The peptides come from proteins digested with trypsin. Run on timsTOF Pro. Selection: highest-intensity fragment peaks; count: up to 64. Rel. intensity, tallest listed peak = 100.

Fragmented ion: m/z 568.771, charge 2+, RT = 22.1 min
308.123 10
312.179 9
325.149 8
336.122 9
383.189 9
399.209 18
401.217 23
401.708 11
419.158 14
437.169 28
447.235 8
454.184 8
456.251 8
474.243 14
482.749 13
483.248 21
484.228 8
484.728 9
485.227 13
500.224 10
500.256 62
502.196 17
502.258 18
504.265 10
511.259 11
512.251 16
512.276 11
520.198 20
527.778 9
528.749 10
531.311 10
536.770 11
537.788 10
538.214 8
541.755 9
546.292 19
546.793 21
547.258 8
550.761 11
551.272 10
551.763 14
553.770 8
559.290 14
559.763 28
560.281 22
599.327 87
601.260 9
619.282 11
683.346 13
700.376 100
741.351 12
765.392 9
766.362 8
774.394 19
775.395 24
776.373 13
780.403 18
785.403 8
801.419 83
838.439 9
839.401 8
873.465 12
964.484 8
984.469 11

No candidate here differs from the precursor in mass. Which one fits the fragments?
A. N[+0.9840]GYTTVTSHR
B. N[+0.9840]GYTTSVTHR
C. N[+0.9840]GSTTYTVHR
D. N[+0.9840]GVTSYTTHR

Candidate A. Matched b and y ions stand at 13 for A, 11 for B, 4 for C and 4 for D.

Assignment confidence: 0.99
Fragment assignments: 308.123 [a3], 312.179 [y2], 336.122 [b3], 399.209 [y3], 401.217 [y7++], 419.158 [b4-H2O], 437.169 [b4], 482.749 [y8++], 500.256 [y4], 502.258 [y9-H2O++], 511.259 [y9++], 520.198 [b5-H2O], 538.214 [b5], 559.763 [p-H2O++], 599.327 [y5], 619.282 [b6-H2O], 683.346 [y6-NH3], 700.376 [y6], 801.419 [y7], 964.484 [y8]